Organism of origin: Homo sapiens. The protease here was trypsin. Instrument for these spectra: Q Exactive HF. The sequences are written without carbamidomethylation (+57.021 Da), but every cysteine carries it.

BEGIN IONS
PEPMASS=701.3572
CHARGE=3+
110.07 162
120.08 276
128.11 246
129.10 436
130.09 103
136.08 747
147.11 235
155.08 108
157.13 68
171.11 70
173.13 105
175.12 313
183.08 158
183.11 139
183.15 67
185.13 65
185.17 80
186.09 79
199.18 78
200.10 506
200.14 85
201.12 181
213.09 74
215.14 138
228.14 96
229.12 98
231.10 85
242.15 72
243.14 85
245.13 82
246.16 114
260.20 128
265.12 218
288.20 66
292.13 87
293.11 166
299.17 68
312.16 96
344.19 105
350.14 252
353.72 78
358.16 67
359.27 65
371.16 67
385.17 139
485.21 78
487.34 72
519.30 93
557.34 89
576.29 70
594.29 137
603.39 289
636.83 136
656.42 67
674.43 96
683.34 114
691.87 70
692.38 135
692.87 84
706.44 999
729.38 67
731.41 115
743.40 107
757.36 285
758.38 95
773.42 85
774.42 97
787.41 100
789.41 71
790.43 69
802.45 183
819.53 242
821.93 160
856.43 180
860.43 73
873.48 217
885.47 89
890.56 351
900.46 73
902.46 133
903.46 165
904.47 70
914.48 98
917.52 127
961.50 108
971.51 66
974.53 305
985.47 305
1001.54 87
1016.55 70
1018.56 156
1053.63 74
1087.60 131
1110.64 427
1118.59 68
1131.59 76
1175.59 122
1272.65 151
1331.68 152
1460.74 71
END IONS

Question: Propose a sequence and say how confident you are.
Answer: AQVTELEDELTAAEDAKLR (confidence 99%)

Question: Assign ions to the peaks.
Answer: 175.12 = y1; 183.08 = b2-17; 200.10 = b2; 200.14 = y3-17(2+); 288.20 = y2; 299.17 = b3; 487.34 = y4; 731.41 = y6; 787.41 = y14(2+); 802.45 = y7; 873.48 = y8; 902.46 = y16(2+); 974.53 = y9; 1087.60 = y10; 1331.68 = y12; 1460.74 = y13

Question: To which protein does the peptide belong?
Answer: Myosin-14 (MYH14, Q7Z406), residues 1563 to 1581.

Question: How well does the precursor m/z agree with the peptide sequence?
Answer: m/z (calc) = 701.3586; error = -2.0 ppm.

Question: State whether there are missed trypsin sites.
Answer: Yes, 1; the enzyme did not cut after K17.

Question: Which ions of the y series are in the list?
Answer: y1, y2, y4, y6, y7, y8, y9, y10, y12, y13, y14 and y16.